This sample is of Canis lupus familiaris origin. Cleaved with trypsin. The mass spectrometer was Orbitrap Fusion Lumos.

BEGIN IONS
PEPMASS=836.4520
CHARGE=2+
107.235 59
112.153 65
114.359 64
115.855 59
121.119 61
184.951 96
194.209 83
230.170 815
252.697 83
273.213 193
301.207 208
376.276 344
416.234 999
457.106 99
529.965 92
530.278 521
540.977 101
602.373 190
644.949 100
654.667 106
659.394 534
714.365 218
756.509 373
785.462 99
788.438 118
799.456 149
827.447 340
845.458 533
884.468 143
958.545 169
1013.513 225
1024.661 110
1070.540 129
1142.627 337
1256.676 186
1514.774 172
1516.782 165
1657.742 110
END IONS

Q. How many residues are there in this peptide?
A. 12 amino acid residues.

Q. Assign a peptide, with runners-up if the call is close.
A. [TMT6plex]-ADNPSLGEGPEK[TMT6plex]
Reliability: 0.99

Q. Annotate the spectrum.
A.
ion	m/z
intact tag	230.170
a1+	273.213
b1+	301.207
y1+	376.276
b2+	416.234
b3+	530.278
y3+	602.373
y4+	659.394
b5+	714.365
y5+	788.438
a6+	799.456
b6+	827.447
y6+	845.458
b7+	884.468
y7+	958.545
b8+	1013.513
b9+	1070.540
y9+	1142.627
y10+	1256.676

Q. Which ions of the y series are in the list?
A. y1, y3, y4, y5, y6, y7, y9 and y10.

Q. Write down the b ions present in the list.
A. b1, b2, b3, b5, b6, b7, b8 and b9.